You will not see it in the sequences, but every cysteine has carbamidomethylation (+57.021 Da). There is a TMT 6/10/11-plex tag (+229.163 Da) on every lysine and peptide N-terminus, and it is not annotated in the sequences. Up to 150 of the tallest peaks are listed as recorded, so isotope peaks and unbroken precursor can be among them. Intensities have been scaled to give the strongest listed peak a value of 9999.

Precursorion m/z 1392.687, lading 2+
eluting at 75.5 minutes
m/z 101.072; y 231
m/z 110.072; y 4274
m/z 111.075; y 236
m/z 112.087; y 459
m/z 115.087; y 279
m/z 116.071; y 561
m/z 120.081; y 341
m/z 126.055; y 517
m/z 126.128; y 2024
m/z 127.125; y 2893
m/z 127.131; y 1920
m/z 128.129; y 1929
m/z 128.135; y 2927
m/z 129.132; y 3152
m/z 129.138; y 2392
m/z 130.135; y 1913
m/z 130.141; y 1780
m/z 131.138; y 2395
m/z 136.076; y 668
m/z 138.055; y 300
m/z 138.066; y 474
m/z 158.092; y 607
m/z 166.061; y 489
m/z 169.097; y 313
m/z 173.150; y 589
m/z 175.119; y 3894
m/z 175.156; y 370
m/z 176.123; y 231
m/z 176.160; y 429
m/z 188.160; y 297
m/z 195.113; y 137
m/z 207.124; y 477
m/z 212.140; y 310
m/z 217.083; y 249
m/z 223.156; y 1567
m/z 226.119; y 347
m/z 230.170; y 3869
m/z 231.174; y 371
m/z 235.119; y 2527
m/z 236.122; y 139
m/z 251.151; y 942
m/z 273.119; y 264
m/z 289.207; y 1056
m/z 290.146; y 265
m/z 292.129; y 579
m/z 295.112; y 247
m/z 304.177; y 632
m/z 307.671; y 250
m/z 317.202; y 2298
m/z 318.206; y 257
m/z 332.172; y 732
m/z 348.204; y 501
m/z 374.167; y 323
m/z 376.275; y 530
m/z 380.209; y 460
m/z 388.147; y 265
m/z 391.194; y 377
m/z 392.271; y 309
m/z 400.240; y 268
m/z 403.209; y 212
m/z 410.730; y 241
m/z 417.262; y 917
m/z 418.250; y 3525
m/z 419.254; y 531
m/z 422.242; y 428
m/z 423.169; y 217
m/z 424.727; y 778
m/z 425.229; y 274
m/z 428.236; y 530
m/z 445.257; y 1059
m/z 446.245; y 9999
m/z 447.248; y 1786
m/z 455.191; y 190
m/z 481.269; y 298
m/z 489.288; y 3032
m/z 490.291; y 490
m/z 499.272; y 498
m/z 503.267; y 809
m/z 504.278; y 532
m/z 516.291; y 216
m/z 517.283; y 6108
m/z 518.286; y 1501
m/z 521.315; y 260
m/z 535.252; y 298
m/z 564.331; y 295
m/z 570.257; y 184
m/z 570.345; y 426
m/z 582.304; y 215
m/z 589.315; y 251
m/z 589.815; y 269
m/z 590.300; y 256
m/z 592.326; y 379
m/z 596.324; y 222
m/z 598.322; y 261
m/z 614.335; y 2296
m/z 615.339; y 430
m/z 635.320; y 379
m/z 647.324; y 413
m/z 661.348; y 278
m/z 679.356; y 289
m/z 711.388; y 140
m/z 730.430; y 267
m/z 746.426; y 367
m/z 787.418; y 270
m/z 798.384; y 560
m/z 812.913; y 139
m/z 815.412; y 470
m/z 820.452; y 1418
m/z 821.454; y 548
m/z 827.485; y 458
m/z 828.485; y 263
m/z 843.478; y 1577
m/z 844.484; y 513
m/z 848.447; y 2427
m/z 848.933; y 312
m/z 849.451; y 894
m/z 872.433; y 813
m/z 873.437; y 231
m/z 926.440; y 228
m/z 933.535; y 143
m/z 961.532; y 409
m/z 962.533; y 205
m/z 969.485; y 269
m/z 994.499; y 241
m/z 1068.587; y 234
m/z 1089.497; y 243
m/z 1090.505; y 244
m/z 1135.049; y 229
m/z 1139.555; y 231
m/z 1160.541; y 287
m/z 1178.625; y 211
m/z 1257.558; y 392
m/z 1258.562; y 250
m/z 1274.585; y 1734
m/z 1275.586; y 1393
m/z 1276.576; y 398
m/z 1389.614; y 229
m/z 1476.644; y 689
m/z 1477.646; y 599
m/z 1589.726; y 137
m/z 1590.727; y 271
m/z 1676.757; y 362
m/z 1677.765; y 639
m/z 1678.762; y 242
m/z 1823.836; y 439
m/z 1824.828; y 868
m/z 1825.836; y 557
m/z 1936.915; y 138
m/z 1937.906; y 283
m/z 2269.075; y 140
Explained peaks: y1 (175.119), y2 (290.146), y3 (391.194), y4 (504.278), y5 (635.320), y6 (798.384), y7 (926.440), y8 (1089.497), y9 (1160.541), y10 (1274.585), y11 (1389.614), y12 (1476.644), y13 (1589.726), y14 (1676.757), y15 (1823.836), y16 (1936.915), b1 (317.202), b2 (446.245), b3 (517.283), b4 (614.335), b5 (711.388), b6 (848.447), b7 (961.532), b13++ (812.913), y1-NH3 (158.092), y2-NH3 (273.119), y3-NH3 (374.167), y10-NH3 (1257.558), b2-H2O (428.236), b3-H2O (499.272), b4-H2O (596.324), a1 (289.207), a2 (418.250), a3 (489.288), a6 (820.452), a7 (933.535), int. AP (169.097), int. PP (195.113), int. PH-CO (207.124), int. TD (217.083), int. HI-CO (223.156), int. PH (235.119), int. HI (251.151), int. YQ (292.129), int. YM (295.112), int. PPH (332.172), int. PHI (348.204), int. SDNA (388.147), int. APPH (403.209), int. QYM (423.169), int. PPHI (445.257), int. YQY (455.191), int. PHIFS (582.304), int. PPHIF (592.326), int. PPHIFS (679.356), imm Q (101.072), imm H (110.072), imm R-NH3 (112.087), imm F (120.081), imm Y (136.076), tag ion (230.170), reporter (126.128), reporter (127.125), reporter (127.131), reporter (128.129), reporter (128.135), reporter (129.132), reporter (129.138), reporter (130.135), reporter (130.141), reporter (131.138), imm H M+1 (111.075), y1 M+1 (176.123), tag ion M+1 (231.174), int. PH M+1 (236.122), b1 M+1 (318.206), a2 M+1 (419.254), b2 M+1 (447.248), a3 M+1 (490.291), b3 M+1 (518.286), b4 M+1 (615.339), a6 M+1 (821.454), b6 M+1 (849.451), b7 M+1 (962.533), y8 M+1 (1090.505), y10-NH3 M+1 (1258.562), y10 M+1 (1275.586), y12 M+1 (1477.646), y14 M+1 (1677.765), y14 M+2 (1678.762), y15 M+1 (1824.828), y15 M+2 (1825.836), y16 M+1 (1937.906)
Possible peptides:
* SEAPPHIFSISDNAYQYMLTDR (prob. 99%)
Chemical formula: C121[13C]4H187N30[15N]O39S | Calculated monoisotopic mass: 2783.3428 Da | Cleavages seen: 21 of 21 | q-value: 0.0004 | Residues the ladder does not order: none

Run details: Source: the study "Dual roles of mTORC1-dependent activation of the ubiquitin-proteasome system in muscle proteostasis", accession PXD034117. Derived from Mus musculus. The sample: material: skeletal muscle. The proteins underwent trypsin digestion. Note that the instrument was Q Exactive HF.